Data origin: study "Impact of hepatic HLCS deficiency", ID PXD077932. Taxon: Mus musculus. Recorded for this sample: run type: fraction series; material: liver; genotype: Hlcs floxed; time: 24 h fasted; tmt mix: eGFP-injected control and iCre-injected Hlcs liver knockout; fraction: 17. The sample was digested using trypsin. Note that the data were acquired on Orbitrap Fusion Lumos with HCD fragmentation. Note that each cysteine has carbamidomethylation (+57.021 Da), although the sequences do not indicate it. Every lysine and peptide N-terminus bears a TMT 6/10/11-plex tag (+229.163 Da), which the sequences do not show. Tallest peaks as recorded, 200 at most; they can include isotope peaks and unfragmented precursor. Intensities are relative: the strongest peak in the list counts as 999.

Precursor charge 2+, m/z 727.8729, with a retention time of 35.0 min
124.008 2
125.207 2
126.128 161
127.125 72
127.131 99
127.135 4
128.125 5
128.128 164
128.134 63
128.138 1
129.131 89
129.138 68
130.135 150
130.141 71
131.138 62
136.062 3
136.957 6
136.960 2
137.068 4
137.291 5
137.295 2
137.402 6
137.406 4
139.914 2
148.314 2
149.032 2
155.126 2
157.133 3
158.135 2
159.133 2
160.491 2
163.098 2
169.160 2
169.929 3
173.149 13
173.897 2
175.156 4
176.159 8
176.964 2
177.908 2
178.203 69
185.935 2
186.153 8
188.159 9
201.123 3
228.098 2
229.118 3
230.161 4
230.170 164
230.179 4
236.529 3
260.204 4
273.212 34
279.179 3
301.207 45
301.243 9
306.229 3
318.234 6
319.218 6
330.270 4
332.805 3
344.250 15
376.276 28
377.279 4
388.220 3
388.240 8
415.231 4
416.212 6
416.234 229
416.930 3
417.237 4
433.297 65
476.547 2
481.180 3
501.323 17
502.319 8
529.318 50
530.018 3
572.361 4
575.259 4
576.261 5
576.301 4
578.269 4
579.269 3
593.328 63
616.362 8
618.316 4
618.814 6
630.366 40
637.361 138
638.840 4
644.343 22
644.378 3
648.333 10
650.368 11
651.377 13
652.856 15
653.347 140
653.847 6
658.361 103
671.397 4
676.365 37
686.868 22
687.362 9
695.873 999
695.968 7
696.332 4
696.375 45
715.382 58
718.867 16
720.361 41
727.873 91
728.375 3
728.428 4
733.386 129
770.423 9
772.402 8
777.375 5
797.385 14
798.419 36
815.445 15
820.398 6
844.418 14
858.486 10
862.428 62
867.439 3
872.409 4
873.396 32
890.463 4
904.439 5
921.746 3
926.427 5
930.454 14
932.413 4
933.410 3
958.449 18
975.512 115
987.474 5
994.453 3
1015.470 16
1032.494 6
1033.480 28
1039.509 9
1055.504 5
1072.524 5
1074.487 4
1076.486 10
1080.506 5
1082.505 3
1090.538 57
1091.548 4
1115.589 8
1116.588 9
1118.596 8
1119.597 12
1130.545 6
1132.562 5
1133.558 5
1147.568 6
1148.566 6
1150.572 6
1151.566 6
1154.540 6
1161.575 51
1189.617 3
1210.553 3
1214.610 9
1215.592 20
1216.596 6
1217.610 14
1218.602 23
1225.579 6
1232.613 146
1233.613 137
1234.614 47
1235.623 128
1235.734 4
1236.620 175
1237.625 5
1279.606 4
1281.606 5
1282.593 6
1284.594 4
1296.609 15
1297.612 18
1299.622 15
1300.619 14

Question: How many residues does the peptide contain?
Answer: Number of residues: 9.

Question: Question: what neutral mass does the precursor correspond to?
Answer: Taking the proton mass 1.00728 off the m/z and then multiplying by 2 gives 1453.731 Da.

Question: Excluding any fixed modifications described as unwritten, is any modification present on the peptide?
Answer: The answer is yes: oxidation on M6.

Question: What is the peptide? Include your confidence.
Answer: ADLEGM(+15.99)CGK
Match confidence: almost certain

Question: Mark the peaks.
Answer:
m/z 126.128: reporter ion
m/z 127.125: reporter ion
m/z 127.131: reporter ion
m/z 127.135: reporter ion
m/z 128.125: reporter ion
m/z 128.128: reporter ion
m/z 128.134: reporter ion
m/z 128.138: reporter ion
m/z 129.131: reporter ion
m/z 129.138: reporter ion
m/z 130.135: reporter ion
m/z 130.141: reporter ion
m/z 131.138: reporter ion
m/z 230.170: cleaved tag
m/z 273.212: a1+
m/z 301.207: b1+
m/z 376.276: y1+
m/z 377.279: y1+ 13C
m/z 388.240: a2+
m/z 416.234: b2+
m/z 417.237: b2+ 13C
m/z 433.297: y2+
m/z 501.323: a3+
m/z 529.318: b3+
m/z 576.301: y3-NH3+
m/z 593.328: y3+
m/z 630.366: a4+
m/z 658.361: b4+
m/z 676.365: y4-CH4SO+
m/z 695.873: parent-CH4SO++
m/z 696.375: parent-CH4SO++ 13C
m/z 715.382: b5+
m/z 718.867: parent-H2O++
m/z 727.873: parent++
m/z 728.375: parent++ 13C
m/z 733.386: y5-CH4SO+
m/z 797.385: y5+
m/z 798.419: b6-CH4SO+
m/z 862.428: y6-CH4SO+
m/z 926.427: y6+
m/z 958.449: b7-CH4SO+
m/z 975.512: y7-CH4SO+
m/z 1015.470: b8-CH4SO+
m/z 1039.509: y7+
m/z 1090.538: y8-CH4SO+
m/z 1091.548: y8-CH4SO+ 13C
m/z 1154.540: y8+

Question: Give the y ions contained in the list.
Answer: y1, y2, y3, y5, y6, y7 and y8.

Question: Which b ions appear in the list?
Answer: b1, b2, b3, b4 and b5.

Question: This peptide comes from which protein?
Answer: Xanthine dehydrogenase/oxidase (Xdh, Q00519), residues 532 to 540.

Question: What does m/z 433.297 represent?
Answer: That's y2+ at m/z 433.297, in other words the last 2 residues (GK), charge 1+.